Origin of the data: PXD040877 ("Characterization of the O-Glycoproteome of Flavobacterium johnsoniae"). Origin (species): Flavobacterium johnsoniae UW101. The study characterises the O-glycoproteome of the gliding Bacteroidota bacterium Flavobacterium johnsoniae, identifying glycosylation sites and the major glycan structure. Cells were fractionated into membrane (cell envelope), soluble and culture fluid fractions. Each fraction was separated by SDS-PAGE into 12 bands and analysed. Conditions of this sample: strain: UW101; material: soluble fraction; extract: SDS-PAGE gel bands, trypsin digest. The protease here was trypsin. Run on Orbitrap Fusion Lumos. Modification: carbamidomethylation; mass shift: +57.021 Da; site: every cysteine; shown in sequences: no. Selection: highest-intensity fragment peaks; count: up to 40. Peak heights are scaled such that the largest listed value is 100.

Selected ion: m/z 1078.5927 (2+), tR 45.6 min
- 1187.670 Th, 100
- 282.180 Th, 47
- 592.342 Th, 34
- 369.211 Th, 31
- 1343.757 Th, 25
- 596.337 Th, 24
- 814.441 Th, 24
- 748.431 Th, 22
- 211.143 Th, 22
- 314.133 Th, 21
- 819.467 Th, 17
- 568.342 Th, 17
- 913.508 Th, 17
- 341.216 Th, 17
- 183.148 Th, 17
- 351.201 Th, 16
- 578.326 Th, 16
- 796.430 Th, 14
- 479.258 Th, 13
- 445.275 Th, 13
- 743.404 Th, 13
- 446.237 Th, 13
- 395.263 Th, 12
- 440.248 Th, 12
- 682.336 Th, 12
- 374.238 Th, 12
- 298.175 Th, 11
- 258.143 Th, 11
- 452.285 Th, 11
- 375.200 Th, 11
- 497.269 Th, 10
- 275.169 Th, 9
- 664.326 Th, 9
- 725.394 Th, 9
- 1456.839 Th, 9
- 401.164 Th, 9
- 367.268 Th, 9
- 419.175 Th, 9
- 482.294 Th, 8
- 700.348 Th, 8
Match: STE(+14.02)SPLAIGVPGTIAGVFAVQK, probability 0.40; another sequence or form, probability 0.60
Precursor neutral mass: 2155.171 Da
Annotated peaks: 275.169 y_2 +QK, 374.238 y_3 +V, 445.275 y_4 +A, 592.342 y_5 +F, 748.431 y_7 +GV, 819.467 y_8 +A, 1187.670 y_12, 1343.757 y_14 +GV, 1456.839 y_15 +I, 419.175 b_4, 700.348 b_7 +PLA, 258.143 y_2-NH3, 314.133 b_3-H2O, 401.164 b_4-H2O, 682.336 b_7-H2O, 183.148 internal PL-CO, 211.143 internal PL, 282.180 internal PLA, 298.175 internal SPL, 341.216 internal AIGV, 369.211 internal SPLA, 375.200 internal AGVF, 395.263 internal PLAI, 440.248 internal PGTIA, 446.237 internal FAVQ, 452.285 internal PLAIG, 497.269 internal PGTIAG